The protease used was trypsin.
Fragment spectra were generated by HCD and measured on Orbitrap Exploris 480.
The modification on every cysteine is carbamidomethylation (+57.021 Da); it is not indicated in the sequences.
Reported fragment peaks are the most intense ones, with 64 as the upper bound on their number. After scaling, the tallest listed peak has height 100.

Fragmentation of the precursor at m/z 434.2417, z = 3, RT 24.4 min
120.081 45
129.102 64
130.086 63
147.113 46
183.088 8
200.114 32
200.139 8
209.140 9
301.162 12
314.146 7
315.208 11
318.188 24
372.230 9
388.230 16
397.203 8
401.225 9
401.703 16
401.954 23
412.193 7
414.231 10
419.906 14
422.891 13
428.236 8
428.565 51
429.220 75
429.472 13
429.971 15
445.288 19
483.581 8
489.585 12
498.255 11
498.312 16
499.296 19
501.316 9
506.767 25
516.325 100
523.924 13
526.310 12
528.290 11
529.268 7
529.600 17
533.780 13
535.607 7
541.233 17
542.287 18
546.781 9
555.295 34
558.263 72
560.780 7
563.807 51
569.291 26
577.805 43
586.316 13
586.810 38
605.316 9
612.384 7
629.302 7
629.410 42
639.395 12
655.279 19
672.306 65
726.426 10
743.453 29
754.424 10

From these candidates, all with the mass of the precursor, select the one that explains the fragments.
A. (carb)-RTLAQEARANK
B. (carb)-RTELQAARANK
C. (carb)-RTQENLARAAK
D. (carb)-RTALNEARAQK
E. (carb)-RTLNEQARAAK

Best fit: C
For the b and y ions, the match counts are 4 for A, 4 for B, 15 for C, 4 for D and 9 for E.

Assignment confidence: 0.90
Fragment annotation: y1 = 147.113 | y4 = 445.288 | y5 = 516.325 | y6 = 629.410 | y6²⁺ = 315.208 | y7 = 743.453 | y7²⁺ = 372.230 | b1 = 200.114 | b2 = 301.162 | b3 = 429.220 | b4 = 558.263 | b5 = 672.306 | b8²⁺ = 506.767 | b9²⁺ = 542.287 | b10²⁺ = 577.805 | y1-H2O = 129.102 | y1-NH3 = 130.086 | y2-H2O = 200.139 | y5-NH3 = 499.296 | y6-NH3 = 612.384 | y7-NH3 = 726.426 | b3-NH3 = 412.193 | b4-NH3 = 541.233 | b5-NH3 = 655.279 | b8-NH3²⁺ = 498.255 | b10-NH3²⁺ = 569.291 | a3 = 401.225 | precursor-H2O³⁺ = 428.236 | precursor-NH3³⁺ = 428.565